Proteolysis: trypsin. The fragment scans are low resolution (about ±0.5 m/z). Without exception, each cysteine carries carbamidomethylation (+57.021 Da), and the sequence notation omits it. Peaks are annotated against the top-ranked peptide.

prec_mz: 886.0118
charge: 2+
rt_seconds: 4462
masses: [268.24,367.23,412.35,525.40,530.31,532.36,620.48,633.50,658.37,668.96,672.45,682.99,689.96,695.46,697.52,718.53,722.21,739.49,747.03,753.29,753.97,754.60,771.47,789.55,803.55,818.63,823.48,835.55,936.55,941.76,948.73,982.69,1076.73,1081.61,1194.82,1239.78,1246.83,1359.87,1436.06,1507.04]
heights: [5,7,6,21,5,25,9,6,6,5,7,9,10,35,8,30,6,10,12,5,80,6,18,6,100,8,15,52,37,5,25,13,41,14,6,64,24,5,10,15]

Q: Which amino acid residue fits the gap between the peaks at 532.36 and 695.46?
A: Gap 163.10: tyrosine (Y), residue mass 163.06.

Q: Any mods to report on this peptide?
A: No, nothing to report.

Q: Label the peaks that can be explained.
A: 532.36 is y5, 695.46 is y6 +Y, 823.48 is y7 +Q, 936.55 is y8 +L, 1246.83 is y11 +PNV, 1359.87 is y12 +L, 412.35 is b4, 525.40 is b5 +L, 835.55 is b8 +PNV, 948.73 is b9 +L, 1076.73 is b10 +Q, 1239.78 is b11 +Y, 1436.06 is b13 +PV, 1507.04 is b14 +A, 718.53 is b7-H2O, 818.63 is b8-NH3

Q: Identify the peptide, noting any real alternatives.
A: IAVQLPNVLQYPVAVF [0.99]

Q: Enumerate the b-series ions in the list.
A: b4, b5, b8, b9, b10, b11, b13 and b14.